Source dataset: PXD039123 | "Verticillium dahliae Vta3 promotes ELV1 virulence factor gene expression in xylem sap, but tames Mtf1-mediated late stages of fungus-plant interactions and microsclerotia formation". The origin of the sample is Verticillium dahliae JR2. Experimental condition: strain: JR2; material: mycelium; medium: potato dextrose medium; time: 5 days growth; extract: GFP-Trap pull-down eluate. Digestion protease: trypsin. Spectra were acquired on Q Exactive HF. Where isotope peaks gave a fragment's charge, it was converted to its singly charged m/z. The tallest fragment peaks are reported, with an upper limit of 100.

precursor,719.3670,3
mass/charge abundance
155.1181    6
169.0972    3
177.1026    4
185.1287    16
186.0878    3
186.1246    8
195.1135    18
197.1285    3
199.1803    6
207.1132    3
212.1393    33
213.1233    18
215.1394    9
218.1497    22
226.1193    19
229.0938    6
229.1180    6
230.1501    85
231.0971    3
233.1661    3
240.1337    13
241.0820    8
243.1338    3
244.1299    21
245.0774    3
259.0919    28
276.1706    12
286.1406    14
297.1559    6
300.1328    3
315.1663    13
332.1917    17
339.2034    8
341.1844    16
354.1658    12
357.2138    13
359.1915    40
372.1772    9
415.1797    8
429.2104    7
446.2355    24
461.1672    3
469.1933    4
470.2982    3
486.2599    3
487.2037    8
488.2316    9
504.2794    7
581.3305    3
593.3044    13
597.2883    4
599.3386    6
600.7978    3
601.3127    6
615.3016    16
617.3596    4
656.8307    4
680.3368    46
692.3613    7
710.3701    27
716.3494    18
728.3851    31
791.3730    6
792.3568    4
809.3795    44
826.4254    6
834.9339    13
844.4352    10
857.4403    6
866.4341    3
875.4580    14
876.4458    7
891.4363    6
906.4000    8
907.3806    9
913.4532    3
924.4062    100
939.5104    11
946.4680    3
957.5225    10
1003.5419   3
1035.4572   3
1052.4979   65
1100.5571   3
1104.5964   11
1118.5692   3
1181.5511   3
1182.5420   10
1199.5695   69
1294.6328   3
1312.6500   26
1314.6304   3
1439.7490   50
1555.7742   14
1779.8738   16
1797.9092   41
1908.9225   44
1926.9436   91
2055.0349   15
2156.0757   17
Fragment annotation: 1926.9436 y17 | 230.1501 b2 | 680.3368 y6 | 1908.9225 y17-18 | 1797.9092 y16 | 359.1915 b3 | 212.1393 b2-18 | 1312.6500 y12 | 213.1233 b2-17 | 2156.0757 precursor | 1779.8738 y16-18 | 341.1844 b3-18 | 2055.0349 y18 | 593.3044 y5 | 826.4254 b7-18 | 891.4363 b16^2+ | 297.1559 y5^2+ | 656.8307 y12^2+ | 1294.6328 y12-18
Putative peptide: TKQ(deam)TLDRHLHASSSSMSLR
Conf.: 0.25
Other contenders: -
Neutral mass: 2155.079 Da